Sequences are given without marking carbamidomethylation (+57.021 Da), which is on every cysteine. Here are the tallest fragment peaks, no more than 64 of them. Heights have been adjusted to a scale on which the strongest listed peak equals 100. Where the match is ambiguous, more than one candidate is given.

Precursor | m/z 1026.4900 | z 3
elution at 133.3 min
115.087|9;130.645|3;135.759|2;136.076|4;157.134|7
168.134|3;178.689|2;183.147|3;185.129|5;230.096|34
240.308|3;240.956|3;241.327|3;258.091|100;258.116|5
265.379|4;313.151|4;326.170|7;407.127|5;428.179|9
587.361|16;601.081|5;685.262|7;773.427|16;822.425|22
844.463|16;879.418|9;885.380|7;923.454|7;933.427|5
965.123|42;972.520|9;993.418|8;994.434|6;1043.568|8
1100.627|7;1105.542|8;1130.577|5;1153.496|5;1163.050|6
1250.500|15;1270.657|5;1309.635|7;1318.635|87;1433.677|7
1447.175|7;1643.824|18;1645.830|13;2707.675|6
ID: IAPCPSQDSLYSDPLDSTSAQAGEGVQRK
Match probability: 90%
Alternatives: none close
Modified residues: only the fixed ones; Calculated monoisotopic mass: 3076.4408 Da; Mass error: +2.4 ppm; Organism: Homo sapiens; Order not shown by the fragments: I1-A2, P3-C4, P5-Y11, S12-D13, P14-L15, D16-T18, G23-E24, G25-K29
Fragment assignments: imm(Y) 136.076, a2 157.134, b2 185.129, PC-CO internal 230.096, PC internal 258.091, PSQ internal 313.151, DPL internal 326.170, PSQD internal 428.179, y5 587.361, PCPSQD internal 685.262, y7 773.427, y16(2+) 822.425, y8 844.463, y18(2+) 923.454, y9 972.520, y10 1043.568, y11 1130.577, y25-H2O(2+) 1309.635, y25(2+) 1318.635, y14 1433.677, y27(2+) 1447.175, y16 1643.824

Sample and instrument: The material is from Homo sapiens. Experimental condition: strain: HEK293T; material: cells; method: Q Exactive, data-dependent MS/MS. Protease used: trypsin. Fragmentation: HCD.